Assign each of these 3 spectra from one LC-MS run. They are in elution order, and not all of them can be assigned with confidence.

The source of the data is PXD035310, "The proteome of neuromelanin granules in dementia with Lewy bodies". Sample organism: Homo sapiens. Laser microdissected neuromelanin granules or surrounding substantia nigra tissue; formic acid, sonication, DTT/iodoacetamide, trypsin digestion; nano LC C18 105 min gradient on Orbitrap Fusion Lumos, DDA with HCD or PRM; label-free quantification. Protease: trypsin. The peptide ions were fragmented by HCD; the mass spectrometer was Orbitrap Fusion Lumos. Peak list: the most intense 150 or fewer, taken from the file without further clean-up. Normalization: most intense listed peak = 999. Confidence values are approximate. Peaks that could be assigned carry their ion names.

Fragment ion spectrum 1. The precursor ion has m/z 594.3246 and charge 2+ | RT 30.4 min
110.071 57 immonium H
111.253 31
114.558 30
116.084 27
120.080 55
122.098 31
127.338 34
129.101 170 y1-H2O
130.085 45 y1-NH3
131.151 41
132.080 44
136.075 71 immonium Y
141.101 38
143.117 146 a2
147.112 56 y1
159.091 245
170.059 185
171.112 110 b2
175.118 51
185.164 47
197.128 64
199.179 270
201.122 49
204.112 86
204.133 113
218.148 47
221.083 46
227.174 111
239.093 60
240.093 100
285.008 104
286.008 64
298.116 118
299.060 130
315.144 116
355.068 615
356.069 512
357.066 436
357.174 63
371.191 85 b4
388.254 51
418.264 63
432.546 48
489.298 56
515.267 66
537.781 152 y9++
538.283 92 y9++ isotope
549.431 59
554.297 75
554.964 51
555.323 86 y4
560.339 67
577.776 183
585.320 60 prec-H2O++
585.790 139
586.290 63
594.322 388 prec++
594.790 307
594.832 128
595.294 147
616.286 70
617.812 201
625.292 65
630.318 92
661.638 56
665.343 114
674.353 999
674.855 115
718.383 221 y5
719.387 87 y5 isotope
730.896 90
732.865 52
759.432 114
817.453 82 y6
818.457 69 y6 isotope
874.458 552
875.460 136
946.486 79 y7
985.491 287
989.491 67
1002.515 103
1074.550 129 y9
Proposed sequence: LGAEVYH[Carbamidomethyl]TLK, very low, 35% / other, medium, 65%

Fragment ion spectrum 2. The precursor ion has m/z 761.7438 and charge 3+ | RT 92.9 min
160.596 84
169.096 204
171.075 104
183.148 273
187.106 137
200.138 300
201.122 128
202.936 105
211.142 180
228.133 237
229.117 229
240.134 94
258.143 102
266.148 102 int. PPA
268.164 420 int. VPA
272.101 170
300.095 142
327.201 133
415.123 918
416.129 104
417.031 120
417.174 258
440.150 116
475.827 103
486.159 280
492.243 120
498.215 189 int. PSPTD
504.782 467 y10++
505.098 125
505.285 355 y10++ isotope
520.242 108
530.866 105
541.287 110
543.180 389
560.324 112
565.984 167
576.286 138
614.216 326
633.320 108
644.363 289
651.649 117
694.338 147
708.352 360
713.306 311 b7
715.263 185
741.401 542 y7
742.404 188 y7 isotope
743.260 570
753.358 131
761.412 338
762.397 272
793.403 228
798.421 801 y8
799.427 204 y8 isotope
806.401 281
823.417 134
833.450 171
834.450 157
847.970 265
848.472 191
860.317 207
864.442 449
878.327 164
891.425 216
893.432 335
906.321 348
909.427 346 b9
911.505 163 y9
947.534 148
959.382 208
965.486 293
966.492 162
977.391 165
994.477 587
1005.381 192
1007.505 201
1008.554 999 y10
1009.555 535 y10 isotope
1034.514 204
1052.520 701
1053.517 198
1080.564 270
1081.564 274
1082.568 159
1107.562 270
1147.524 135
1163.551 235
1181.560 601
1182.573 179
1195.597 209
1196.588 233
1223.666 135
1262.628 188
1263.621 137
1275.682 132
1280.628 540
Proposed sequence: [Carbamidomethyl]-ASPSPTDPVVPAVPIGPPPAGFR, very low, 35% / other, medium, 65%

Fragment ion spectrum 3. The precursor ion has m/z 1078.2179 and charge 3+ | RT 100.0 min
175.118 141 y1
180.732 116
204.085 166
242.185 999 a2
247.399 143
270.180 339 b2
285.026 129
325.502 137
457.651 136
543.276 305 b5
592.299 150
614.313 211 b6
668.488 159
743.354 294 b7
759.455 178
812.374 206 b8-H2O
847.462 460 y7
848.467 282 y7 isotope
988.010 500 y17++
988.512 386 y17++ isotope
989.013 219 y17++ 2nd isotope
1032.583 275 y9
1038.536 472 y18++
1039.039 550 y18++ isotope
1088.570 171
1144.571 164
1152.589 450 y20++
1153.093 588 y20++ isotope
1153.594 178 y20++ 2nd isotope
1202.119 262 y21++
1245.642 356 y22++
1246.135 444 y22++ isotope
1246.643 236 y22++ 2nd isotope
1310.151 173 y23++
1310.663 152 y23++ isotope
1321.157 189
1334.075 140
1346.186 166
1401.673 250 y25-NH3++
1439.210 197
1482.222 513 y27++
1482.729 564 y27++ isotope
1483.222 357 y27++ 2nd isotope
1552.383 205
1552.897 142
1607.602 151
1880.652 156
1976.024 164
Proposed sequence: [Carbamidomethyl]-IVSGEAESVEVTPENLQDFVGKPVFTVER, very low, 35% / other, medium, 65%